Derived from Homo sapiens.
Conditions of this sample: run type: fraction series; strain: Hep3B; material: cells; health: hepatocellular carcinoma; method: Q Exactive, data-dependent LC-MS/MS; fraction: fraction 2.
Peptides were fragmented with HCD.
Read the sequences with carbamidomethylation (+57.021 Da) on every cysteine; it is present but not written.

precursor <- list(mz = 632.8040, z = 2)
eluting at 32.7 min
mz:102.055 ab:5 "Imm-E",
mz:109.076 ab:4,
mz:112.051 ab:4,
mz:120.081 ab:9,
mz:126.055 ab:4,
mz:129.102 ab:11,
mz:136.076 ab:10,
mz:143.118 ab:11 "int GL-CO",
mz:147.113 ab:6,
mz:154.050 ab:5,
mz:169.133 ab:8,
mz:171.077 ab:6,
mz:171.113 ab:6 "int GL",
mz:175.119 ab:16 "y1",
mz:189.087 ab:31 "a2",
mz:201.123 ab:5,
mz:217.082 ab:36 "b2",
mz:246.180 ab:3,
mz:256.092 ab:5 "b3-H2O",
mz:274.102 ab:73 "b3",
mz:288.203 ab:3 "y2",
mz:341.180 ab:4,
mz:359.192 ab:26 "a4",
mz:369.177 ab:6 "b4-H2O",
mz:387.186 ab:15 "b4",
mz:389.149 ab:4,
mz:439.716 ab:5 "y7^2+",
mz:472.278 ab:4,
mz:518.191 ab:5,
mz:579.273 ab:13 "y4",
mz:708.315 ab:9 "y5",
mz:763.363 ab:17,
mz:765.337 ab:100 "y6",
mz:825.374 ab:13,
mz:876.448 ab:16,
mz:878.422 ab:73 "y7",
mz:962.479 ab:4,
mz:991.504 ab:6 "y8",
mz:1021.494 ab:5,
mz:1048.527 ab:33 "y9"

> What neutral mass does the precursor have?
That works out to 1263.593 Da: (m/z − 1.00728) × 2.

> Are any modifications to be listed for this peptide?
Negative.

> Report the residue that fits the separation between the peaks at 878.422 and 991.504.
Subtraction gives 113.082, which matches the residue mass of leucine or isoleucine (L/I) (113.084).

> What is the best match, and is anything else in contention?
SEGLLGECMIR (confident)

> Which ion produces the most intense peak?
The peak at m/z 765.337 comes from y6, that is, the last 6 residues (GECMIR), charge 1+.

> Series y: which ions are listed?
y1, y2, y4, y5, y6, y7, y8 and y9.

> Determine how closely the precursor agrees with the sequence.
Computed m/z 632.8048, giving -1.3 ppm error.